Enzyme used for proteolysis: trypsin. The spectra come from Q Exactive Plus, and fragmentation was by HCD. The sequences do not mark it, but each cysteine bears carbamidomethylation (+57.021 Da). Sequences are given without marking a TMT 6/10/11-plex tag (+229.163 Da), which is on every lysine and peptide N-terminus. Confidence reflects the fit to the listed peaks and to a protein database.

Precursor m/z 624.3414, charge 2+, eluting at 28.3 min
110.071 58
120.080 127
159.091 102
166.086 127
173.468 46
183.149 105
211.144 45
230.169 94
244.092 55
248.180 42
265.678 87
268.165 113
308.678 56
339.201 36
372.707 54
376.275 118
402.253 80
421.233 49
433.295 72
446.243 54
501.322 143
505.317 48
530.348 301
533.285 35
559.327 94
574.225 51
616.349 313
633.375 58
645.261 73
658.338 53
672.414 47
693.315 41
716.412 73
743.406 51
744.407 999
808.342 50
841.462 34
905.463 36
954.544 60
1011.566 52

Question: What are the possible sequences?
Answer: TAVDQPLGAF (prob. 0.99)

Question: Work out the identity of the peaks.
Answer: 120.080 -> immonium F, 166.086 -> y1, 183.149 -> int(PL-28), 211.144 -> int(PL), 230.169 -> tag ion, 244.092 -> int(DQ), 268.165 -> int(PLG), 339.201 -> int(QPL), 402.253 -> b2, 501.322 -> b3, 616.349 -> b4, 716.412 -> a5, 744.407 -> b5, 841.462 -> b6, 954.544 -> b7, 1011.566 -> b8

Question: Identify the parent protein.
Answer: DNA-directed RNA polymerase II subunit RPB9-like zinc ribbon domain-containing protein (CTHT_0021750, G0S3M1, Chaetomium thermophilum), residues 222 to 231.

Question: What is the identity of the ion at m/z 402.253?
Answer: The peak at m/z 402.253 is assigned to b2, which represents the first 2 residues (TA), charge 1+.